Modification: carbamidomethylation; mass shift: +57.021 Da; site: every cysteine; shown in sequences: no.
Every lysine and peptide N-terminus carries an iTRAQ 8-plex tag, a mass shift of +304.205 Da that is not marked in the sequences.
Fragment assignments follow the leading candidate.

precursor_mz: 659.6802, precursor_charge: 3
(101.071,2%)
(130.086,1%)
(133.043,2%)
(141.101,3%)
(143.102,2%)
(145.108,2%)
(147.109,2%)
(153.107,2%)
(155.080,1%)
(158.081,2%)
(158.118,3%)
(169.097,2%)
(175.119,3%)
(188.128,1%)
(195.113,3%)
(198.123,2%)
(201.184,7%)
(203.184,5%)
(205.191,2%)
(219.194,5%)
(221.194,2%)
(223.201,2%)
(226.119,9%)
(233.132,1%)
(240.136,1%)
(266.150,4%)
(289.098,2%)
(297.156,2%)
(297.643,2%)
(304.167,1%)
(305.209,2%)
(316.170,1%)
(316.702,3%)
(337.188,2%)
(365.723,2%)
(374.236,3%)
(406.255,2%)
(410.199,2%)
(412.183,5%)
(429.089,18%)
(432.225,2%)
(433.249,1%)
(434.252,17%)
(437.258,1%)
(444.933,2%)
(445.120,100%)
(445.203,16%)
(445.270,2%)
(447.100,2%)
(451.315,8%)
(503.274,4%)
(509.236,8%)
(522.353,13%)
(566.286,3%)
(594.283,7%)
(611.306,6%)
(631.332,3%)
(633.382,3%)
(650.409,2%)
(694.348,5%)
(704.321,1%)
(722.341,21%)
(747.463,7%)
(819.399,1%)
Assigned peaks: 451.315 = y1, 522.353 = y2, 650.409 = y3, 747.463 = y4, 374.236 = y4^2, 434.252 = b1, 594.283 = b2, 722.341 = b3, 819.399 = b4, 633.382 = y3-NH3, 365.723 = y4-NH3^2, 406.255 = a1, 566.286 = a2, 694.348 = a3, 240.136 = internal PAA, 266.150 = internal PPA, 297.156 = internal PQA, 337.188 = internal PPAA, 412.183 = internal DPQA, 509.236 = internal PPAAGD, 101.071 = imm Q, 133.043 = imm C(cam), 305.209 = whole tag
Leading candidate: ECQPPAAGDPQAK [0.99]
Mods: only the fixed ones; Molecular formula: C70[13C]14H137N23[15N]2O27S; Explained intensity: 35%; Cleavages seen: 8 of 12

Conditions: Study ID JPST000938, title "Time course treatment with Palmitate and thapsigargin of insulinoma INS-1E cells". The sample material stems from Rattus rattus. Sample conditions: material: INS-1E insulinoma cells; strain: INS-1E. The digest was prepared with trypsin. Peptides were fragmented with HCD and the spectra were recorded on LTQ Orbitrap Velos.